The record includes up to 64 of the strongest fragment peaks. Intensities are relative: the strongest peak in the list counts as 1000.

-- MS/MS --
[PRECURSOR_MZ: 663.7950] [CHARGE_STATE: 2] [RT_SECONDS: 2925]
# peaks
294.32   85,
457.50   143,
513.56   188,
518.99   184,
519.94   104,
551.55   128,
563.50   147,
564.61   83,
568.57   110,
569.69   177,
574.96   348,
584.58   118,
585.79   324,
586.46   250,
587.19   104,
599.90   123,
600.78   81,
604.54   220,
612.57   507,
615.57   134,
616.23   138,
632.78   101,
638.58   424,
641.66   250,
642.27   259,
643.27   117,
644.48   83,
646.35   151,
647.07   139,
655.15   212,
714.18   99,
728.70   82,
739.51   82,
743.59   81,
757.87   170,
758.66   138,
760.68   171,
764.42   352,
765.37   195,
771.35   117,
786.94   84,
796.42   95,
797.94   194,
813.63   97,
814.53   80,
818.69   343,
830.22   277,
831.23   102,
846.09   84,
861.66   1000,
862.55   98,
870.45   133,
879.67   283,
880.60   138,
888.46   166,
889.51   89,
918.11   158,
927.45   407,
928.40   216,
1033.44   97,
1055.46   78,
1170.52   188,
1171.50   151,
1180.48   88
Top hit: GVDQYC[Carbamidomethyl]FYFK
How sure: near certain
Monoisotopic mass: 1325.5751 Da
Matched intensity: 24%
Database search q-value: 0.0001
From protein: NADH:ubiquinone reductase (non-electrogenic) (CHLRE_19g750547v5, A0A2K3CNE3)
Precursor neutral mass: 1325.575 Da
Residues whose order the peaks leave open: G1-V2
Ion assignments: y2 = 294.32; y8^2 = 585.79; y4 = 604.54; prec-18^2 = 655.15; y5 = 764.42; y5+i = 765.37; b7 = 870.45; y6 = 927.45; y6+i = 928.40; b8 = 1033.44; y7 = 1055.46; y8 = 1170.52; y8+i = 1171.50; b9 = 1180.48

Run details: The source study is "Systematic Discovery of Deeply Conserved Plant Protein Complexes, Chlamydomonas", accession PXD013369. Sample species: Chlamydomonas reinhardtii. Experimental condition: run type: fraction series; material: whole cells; fraction: 50. The protease used was trypsin. Acquired with CID fragmentation. The fragment scans are low resolution (about ±0.5 m/z).